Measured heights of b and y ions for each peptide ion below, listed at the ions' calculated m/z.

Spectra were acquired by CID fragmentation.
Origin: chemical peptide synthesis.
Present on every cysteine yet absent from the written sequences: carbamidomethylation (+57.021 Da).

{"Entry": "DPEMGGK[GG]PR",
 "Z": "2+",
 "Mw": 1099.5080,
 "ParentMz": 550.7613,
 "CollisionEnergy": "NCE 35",
 "peakList": {"175.119": [20, "y1+"], "213.087": [40, "b2+"], "272.172": [330, "y2+"], "286.169": [20, "y4++"], "314.680": [10, "y5++"], "342.130": [370, "b3+"], "380.200": [20, "y6++"], "444.721": [140, "y7++"], "463.705": [20, "b8++"], "473.170": [300, "b4+"], "493.248": [999, "y8++"], "514.310": [100, "y3+"], "530.192": [290, "b5+"], "571.331": [210, "y4+"], "587.213": [40, "b6+"], "628.353": [879, "y5+"], "759.393": [340, "y6+"], "829.351": [220, "b7+"], "888.436": [70, "y7+"]}}

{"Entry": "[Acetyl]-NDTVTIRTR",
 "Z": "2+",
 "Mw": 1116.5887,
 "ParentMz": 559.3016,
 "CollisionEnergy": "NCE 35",
 "peakList": {"175.119": [20, "y1+"], "272.088": [30, "b2+"], "276.167": [30, "y2+"], "323.703": [40, "y5++"], "373.135": [70, "b3+"], "423.761": [999, "y7++"], "432.268": [30, "y3+"], "472.204": [50, "b4+"], "481.275": [80, "y8++"], "545.352": [30, "y4+"], "573.251": [10, "b5+"], "646.399": [80, "y5+"], "745.468": [30, "y6+"], "842.437": [30, "b7+"], "943.484": [40, "b8+"], "961.543": [20, "y8+"]}}

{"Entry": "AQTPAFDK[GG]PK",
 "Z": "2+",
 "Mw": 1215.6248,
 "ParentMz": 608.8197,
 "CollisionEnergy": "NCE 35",
 "peakList": {"200.103": [110, "b2+"], "244.166": [30, "y2+"], "301.151": [220, "b3+"], "458.748": [220, "y7++"], "469.241": [10, "b5+"], "486.303": [130, "y3+"], "487.241": [30, "b8++"], "509.272": [519, "y8++"], "601.330": [70, "y4+"], "616.309": [10, "b6+"], "731.336": [60, "b7+"], "748.399": [80, "y5+"], "819.436": [60, "y6+"], "916.489": [999, "y7+"], "973.474": [40, "b8+"], "1017.536": [270, "y8+"]}}

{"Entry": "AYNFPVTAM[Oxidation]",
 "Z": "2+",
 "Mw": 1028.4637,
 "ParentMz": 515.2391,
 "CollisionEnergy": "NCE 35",
 "peakList": {"166.053": [258, "y1+"], "235.108": [64, "b2+"], "237.090": [129, "y2+"], "338.138": [129, "y3+"], "349.151": [161, "b3+"], "437.206": [64, "y4+"], "496.219": [677, "b4+"], "534.259": [999, "y5+"], "593.272": [32, "b5+"], "681.328": [32, "y6+"], "692.340": [129, "b6+"], "793.388": [129, "b7+"], "795.371": [64, "y7+"], "864.425": [677, "b8+"]}}

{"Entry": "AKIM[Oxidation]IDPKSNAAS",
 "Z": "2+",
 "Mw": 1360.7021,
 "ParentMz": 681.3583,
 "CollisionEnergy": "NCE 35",
 "peakList": {"200.139": [40, "b2+"], "313.223": [110, "b3+"], "344.689": [60, "b6++"], "449.199": [30, "y5+"], "457.262": [10, "b8++"], "460.259": [160, "b4+"], "500.778": [20, "b9++"], "525.250": [20, "y10++"], "557.800": [110, "b10++"], "573.343": [490, "b5+"], "577.294": [50, "y6+"], "581.792": [100, "y11++"], "593.318": [160, "b11++"], "628.837": [889, "b12++"], "645.840": [160, "y12++"], "674.347": [819, "y7+"], "688.370": [999, "b6+"], "785.423": [20, "b7+"], "789.374": [270, "y8+"], "902.458": [210, "y9+"], "913.518": [130, "b8+"], "1000.550": [30, "b9+"], "1049.493": [260, "y10+"], "1114.593": [20, "b10+"], "1162.577": [260, "y11+"], "1185.630": [20, "b11+"]}}

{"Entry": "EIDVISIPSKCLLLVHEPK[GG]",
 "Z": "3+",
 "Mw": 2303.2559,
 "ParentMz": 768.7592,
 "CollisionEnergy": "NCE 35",
 "peakList": {"243.134": [90, "b2+"], "244.129": [30, "y3++"], "261.156": [120, "y1+"], "312.659": [40, "y4++"], "358.208": [390, "y2+"], "418.735": [60, "y6++"], "457.229": [140, "b4+"], "475.277": [40, "y7++"], "487.251": [100, "y3+"], "531.819": [40, "y8++"], "541.808": [100, "b10++"], "570.313": [110, "b5+"], "611.834": [210, "y9++"], "621.824": [210, "b11++"], "624.310": [420, "y4+"], "657.345": [140, "b6+"], "675.882": [350, "y10++"], "678.366": [350, "b12++"], "719.398": [170, "y11++"], "723.378": [529, "y5+"], "734.908": [390, "b13++"], "791.450": [150, "b14++"], "824.466": [150, "y13++"], "836.462": [440, "y6+"], "840.984": [100, "b15++"], "867.482": [659, "b8+"], "909.513": [260, "b16++"], "924.524": [539, "y15++"], "949.547": [430, "y7+"], "954.514": [70, "b9+"], "974.035": [320, "b17++"], "1022.561": [270, "b18++"], "1031.572": [999, "y17++"], "1062.631": [50, "y8+"], "1082.609": [30, "b10+"], "1088.114": [70, "y18++"], "1222.661": [40, "y9+"], "1242.640": [40, "b11+"], "1350.756": [10, "y10+"], "1355.724": [20, "b12+"], "1468.808": [30, "b13+"], "1680.960": [10, "b15+"]}}

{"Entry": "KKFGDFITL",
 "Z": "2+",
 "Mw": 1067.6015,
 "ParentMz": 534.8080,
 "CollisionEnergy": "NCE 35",
 "peakList": {"233.150": [629, "y2+"], "257.197": [50, "b2+"], "346.234": [20, "y3+"], "362.195": [30, "b6++"], "404.266": [130, "b3+"], "418.737": [120, "b7++"], "461.287": [170, "b4+"], "469.261": [949, "b8++"], "470.761": [20, "y8++"], "493.302": [80, "y4+"], "576.314": [200, "b5+"], "665.350": [10, "y6+"], "723.382": [110, "b6+"], "812.419": [80, "y7+"], "836.466": [999, "b7+"], "937.514": [130, "b8+"], "940.514": [110, "y8+"]}}